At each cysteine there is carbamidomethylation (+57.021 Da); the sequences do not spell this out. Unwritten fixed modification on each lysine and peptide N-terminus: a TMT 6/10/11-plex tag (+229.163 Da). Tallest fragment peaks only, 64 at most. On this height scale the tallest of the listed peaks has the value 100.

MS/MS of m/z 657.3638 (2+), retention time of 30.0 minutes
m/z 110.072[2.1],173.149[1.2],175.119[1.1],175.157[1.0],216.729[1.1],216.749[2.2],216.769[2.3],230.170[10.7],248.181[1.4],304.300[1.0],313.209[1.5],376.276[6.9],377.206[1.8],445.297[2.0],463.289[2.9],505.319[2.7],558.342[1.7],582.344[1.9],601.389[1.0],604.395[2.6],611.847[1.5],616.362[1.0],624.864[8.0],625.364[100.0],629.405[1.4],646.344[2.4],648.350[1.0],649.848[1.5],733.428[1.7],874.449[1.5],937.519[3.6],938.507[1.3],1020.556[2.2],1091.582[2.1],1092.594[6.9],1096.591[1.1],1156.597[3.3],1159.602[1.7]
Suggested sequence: M(+15.99)GFEVEK
Estimated confidence: 90%
PTMs: oxidation on M1
Elemental formula: C53[13C]8H98N10[15N]2O17S
Precursor mass error: +2.1 ppm
Explained intensity: 69%
From protein: Ataxin-10 (Atxn10, Q9ER24)
Residues: 453-459
Observed mass: 1312.713 Da
Peak annotations:
* 230.170 = whole tag
* 376.276 = y1
* 377.206 = b1
* 505.319 = y2
* 625.364 = precursor-CH4SO^2
* 646.344 = b4-CH4SO
* 733.428 = y4
* 874.449 = b6-CH4SO
* 937.519 = y6

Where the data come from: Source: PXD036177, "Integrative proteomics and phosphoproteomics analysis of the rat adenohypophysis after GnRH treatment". Origin (species): Rattus norvegicus. Experimental condition: material: adenohypophysis; multiplexed conditions: negative control and GnRH (gonadorelin) treated. The protein sample was treated with trypsin for digestion. For these measurements the instrument was Q Exactive HF and fragmentation was done by HCD.